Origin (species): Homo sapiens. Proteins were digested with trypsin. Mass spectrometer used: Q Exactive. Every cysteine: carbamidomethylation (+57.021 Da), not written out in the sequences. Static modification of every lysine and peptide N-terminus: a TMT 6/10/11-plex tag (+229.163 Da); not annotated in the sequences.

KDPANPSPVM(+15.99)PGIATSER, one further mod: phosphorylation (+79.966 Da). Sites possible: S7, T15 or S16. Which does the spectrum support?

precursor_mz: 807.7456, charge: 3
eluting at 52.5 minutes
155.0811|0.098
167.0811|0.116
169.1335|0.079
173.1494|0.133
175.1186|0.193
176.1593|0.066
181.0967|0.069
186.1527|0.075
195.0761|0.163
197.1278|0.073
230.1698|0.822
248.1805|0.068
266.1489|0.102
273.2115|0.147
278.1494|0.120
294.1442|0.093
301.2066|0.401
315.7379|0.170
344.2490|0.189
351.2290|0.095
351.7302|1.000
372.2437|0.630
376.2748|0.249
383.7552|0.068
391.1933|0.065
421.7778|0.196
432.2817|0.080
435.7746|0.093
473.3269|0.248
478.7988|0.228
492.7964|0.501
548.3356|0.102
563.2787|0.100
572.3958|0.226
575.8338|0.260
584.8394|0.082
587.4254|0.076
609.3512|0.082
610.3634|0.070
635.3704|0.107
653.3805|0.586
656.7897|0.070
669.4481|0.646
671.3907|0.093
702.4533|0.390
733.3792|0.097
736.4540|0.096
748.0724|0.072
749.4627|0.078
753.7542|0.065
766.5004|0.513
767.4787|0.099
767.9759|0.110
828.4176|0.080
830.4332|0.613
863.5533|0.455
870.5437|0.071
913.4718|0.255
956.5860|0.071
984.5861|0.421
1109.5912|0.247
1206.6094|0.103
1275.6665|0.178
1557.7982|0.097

The site is S7: KDPANPS(+79.97)PVM(+15.99)PGIATSER. What is seen for y5 at 563.2787, y7 at 733.3792 and y8 at 830.4332 fits S7 and does not fit T15. ion(s): y5 at 563.2787, y7 at 733.3792 and y8 at 830.4332 | fits: S7 | does not fit: S16.

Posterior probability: 0.99
Explained peaks:
175.1186 → y1
230.1698 → tag ion
351.7302 → b2 2+
391.1933 → y3
435.7746 → b4 2+
492.7964 → b5 2+
563.2787 → y5
575.8338 → b7-H3PO4 2+
587.4254 → b1
702.4533 → b2
733.3792 → y7
830.4332 → y8
870.5437 → b4
913.4718 → y9-CH4SO
956.5860 → a5
984.5861 → b5
1109.5912 → y11-CH4SO